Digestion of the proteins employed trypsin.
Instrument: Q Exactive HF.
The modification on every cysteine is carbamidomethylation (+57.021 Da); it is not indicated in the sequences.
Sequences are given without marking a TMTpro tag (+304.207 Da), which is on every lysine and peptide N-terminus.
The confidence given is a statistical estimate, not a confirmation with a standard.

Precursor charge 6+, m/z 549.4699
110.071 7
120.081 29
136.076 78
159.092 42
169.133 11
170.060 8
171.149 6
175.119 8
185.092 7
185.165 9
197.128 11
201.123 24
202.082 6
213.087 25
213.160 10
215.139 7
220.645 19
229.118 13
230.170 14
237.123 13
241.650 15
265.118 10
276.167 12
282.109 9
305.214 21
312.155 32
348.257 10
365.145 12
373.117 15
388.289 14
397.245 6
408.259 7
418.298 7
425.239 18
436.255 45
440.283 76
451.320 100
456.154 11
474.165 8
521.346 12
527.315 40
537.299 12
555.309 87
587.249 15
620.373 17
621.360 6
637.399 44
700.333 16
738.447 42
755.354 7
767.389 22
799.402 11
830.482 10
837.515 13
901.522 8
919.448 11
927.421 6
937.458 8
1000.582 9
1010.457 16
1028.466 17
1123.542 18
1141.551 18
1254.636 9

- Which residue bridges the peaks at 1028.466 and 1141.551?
  Gap of 113.085 observed, consistent with residue mass 113.084 for leucine or isoleucine (L/I).

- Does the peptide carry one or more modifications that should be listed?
  No reportable modification.

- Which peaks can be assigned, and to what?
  [(451.320, "y1"), (637.399, "y2"), (738.447, "y3"), (837.515, "y4"), (1000.582, "y5"), (555.309, "b2"), (767.389, "b4"), (927.421, "b5"), (1028.466, "b6"), (1141.551, "b7"), (1254.636, "b8"), (620.373, "y2-NH3"), (537.299, "b2-H2O"), (1010.457, "b6-H2O"), (1123.542, "b7-H2O"), (440.283, "a1"), (527.315, "a2"), (169.133, "int. PV-CO"), (185.092, "int. SP"), (185.165, "int. IV-CO"), (197.128, "int. PV"), (201.123, "int. VT"), (202.082, "int. SN"), (213.087, "int. PD"), (213.160, "int. IV"), (215.139, "int. TI"), (229.118, "int. DI"), (237.123, "int. TY-CO"), (265.118, "int. TY"), (312.155, "int. PVD"), (373.117, "int. PDC"), (425.239, "int. PVDI"), (474.165, "int. PDCT"), (587.249, "int. PDCTI"), (700.333, "int. PDCTII"), (136.076, "Imm-Y"), (159.092, "Imm-W"), (305.214, "intact tag")]

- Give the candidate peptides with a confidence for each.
  YSPDCTIIVVSNPVDILTYVTWK [near certain, 99%]